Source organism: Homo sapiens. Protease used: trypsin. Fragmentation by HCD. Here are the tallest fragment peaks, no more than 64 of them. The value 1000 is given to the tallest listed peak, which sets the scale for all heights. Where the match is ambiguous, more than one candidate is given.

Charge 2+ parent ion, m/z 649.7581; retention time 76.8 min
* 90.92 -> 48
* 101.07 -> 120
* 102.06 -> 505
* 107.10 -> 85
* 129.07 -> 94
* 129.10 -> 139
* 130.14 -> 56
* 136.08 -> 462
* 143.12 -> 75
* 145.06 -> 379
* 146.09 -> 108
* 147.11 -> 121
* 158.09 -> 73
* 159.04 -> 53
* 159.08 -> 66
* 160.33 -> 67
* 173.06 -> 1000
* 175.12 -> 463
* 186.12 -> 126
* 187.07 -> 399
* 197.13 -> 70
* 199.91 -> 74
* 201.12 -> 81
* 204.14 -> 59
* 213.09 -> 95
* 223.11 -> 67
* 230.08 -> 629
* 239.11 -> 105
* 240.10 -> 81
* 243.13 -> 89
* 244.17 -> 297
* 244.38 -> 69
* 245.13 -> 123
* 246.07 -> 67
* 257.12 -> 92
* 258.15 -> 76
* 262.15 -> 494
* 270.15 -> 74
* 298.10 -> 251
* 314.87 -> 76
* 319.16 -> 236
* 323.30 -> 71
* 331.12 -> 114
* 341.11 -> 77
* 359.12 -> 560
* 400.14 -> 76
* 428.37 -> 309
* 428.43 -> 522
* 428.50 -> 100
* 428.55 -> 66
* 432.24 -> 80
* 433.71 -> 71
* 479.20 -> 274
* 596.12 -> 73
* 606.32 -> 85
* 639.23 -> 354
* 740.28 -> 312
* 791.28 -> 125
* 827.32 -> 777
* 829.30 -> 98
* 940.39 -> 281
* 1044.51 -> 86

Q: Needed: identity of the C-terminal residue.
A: Arginine, i.e. R.

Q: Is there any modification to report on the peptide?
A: Yes. To report: carbamylation on the N-terminus, carbamidomethylation on C7 and carbamidomethylation on C9.

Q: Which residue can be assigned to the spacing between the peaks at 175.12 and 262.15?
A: A difference of 87.03 is observed; it matches serine (S), residue mass 87.03.

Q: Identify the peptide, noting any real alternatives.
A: [+43.0058]-EGELSTC[+57.0215]GC[+57.0215]SR (0.99)

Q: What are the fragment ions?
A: 102.06 [E immonium], 145.06 [a1], 158.09 [y1-17], 159.08 [internal GE-28], 173.06 [b1], 175.12 [y1], 187.07 [internal GE], 201.12 [internal LS], 230.08 [b2], 243.13 [internal EL], 245.13 [y2-17], 262.15 [y2], 331.12 [a3], 341.11 [b3-18], 359.12 [b3], 479.20 [y4], 639.23 [y5], 740.28 [y6], 827.32 [y7], 940.39 [y8]

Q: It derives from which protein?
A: Protein Wnt-5a (WNT5A, P41221), residues 156 to 166; the same sequence is also encoded elsewhere (other genes: 1).

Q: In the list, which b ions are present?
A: b1, b2 and b3.

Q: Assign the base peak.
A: The ion observed at m/z 173.06 is b1. It represents the first residue (E), charge 1+.